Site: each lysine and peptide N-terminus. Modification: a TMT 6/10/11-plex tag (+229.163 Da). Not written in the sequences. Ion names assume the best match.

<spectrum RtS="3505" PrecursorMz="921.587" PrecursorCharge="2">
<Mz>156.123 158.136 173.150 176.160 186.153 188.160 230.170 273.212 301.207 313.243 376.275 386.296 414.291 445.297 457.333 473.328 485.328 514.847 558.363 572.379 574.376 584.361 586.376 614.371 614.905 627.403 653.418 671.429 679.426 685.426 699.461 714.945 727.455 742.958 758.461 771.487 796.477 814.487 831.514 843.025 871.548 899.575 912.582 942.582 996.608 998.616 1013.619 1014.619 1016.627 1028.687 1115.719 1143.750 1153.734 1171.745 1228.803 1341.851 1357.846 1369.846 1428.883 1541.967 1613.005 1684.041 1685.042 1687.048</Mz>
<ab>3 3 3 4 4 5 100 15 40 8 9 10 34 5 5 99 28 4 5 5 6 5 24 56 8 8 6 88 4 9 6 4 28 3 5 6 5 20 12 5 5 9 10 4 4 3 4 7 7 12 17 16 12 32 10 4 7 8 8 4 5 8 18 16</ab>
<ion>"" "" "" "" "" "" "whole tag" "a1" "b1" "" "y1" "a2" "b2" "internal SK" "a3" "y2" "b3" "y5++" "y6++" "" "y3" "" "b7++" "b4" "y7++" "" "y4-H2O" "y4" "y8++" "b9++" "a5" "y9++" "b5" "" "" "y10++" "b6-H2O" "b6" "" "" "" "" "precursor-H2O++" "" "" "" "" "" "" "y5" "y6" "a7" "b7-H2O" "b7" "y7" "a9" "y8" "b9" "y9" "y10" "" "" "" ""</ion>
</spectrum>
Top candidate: ALAELSKPTPK
Posterior probability: 99%
Modifications: only the fixed ones
Matched intensity: 82%
Protein's organism: Drosophila melanogaster
Neutral mass: 1841.159 Da
Stretches of unproven order: none

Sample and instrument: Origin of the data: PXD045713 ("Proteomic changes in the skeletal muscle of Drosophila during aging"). Species: Drosophila melanogaster. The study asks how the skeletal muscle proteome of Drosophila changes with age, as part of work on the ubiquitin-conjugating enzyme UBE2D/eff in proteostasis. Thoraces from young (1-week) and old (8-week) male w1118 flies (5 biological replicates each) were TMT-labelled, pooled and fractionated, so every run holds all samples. Sample conditions: run type: fraction series; strain: w1118; material: thorax (skeletal muscle), male; mixed conditions: age 1 week and 8 weeks; fraction: 6. Protease for the digest: trypsin. Run on Orbitrap Fusion, fragmented with HCD.